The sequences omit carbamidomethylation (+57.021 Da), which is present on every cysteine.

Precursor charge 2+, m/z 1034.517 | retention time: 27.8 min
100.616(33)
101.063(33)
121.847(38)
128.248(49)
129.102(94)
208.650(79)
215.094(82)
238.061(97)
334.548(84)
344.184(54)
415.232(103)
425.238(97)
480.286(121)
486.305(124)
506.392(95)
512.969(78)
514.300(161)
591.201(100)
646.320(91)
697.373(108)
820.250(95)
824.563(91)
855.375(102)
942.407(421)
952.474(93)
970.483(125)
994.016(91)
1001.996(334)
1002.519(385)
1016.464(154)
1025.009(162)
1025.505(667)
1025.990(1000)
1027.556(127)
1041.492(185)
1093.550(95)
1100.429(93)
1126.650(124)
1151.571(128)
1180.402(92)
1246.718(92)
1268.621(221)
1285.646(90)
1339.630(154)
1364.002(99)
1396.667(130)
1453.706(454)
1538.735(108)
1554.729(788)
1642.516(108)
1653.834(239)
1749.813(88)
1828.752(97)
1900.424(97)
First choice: KNTAVTGGANLVSCGGSGYVR
Confidence in the match: 0.99
PTMs: only the fixed ones; Theoretical neutral mass: 2067.0167 Da; Intensity explained: 55%; Bond coverage: 10 of 20
Ion assignments:
* 1025.990 = precursor-NH3++
* 1554.729 = y16
* 1025.505 = precursor-H2O++
* 1453.706 = y15
* 942.407 = y9
* 1653.834 = y17
* 1268.621 = y12
* 1041.492 = y10
* 514.300 = b5
* 1339.630 = y13
* 1396.667 = y14
* 1027.556 = b11
* 970.483 = y20++
* 486.305 = a5
* 415.232 = b4
* 855.375 = y8

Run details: Fragmentation used: HCD. Source: synthetic peptides.